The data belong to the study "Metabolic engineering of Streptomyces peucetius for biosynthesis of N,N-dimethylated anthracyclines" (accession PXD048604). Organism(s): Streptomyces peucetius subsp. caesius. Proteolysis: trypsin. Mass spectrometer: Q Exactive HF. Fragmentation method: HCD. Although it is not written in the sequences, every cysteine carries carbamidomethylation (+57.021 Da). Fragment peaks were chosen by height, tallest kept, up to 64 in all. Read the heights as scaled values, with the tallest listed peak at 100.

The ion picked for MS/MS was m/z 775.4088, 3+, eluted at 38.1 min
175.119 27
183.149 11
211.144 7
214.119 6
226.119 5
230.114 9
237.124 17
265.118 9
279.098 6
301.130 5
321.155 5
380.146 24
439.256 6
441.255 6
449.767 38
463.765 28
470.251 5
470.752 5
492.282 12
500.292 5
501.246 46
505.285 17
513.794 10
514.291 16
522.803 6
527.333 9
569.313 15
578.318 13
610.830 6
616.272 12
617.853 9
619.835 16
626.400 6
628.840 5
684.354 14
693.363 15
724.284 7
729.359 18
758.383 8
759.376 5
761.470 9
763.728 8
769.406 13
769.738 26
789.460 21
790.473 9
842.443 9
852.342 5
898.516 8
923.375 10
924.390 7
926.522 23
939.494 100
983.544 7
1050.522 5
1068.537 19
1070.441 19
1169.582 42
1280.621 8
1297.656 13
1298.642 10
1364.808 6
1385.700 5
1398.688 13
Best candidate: KRLEVYHTQTEPIIDYYR
Probability correct: 99%
Could also be: nothing close
PTMs: none | Chemical formula: C106H162N28O31 | Monoisotopic mass: 2323.1961 Da | Precursor error: +3.6 ppm | Share of listed intensity explained: 70% | Bond coverage: 13 of 17 | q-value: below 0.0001 | From protein: Adenylate kinase (adk, A0ABY6IA72) | Position in protein: 171-188 | Taxon: Streptomyces peucetius | Precursor neutral mass: 2323.205 Da | Order taken from the database: K1-E4
Peak identities:
175.119 27 y1
183.149 11 internal-PI-CO
211.144 7 internal-PI
214.119 6 none
226.119 5 none
230.114 9 internal-TQ
237.124 17 none
265.118 9 none
279.098 6 internal-DY
301.130 5 internal-YH
321.155 5 y2-NH3
380.146 24 none
439.256 6 internal-PIID
441.255 6 none
449.767 38 none
463.765 28 b7²⁺
470.251 5 y7²⁺
470.752 5 y7²⁺ isotope
492.282 12 none
500.292 5 none
501.246 46 y3
505.285 17 b8-H2O²⁺
513.794 10 none
514.291 16 b8²⁺
522.803 6 none
527.333 9 b4
569.313 15 b9-H2O²⁺
578.318 13 b9²⁺
610.830 6 none
616.272 12 y4
617.853 9 none
619.835 16 b10-H2O²⁺
626.400 6 b5
628.840 5 b10²⁺
684.354 14 b11-H2O²⁺
693.363 15 b11²⁺
724.284 7 none
729.359 18 y5
758.383 8 none
759.376 5 y12-H2O²⁺
761.470 9 a6
763.728 8 none
769.406 13 p-H2O³⁺
769.738 26 p-NH3³⁺
789.460 21 b6
790.473 9 none
842.443 9 y6
852.342 5 none
898.516 8 none
923.375 10 none
924.390 7 none
926.522 23 b7
939.494 100 y7
983.544 7 none
1050.522 5 y8-H2O
1068.537 19 y8
1070.441 19 none
1169.582 42 y9
1280.621 8 y10-NH3
1297.656 13 y10
1298.642 10 none
1364.808 6 none
1385.700 5 none
1398.688 13 y11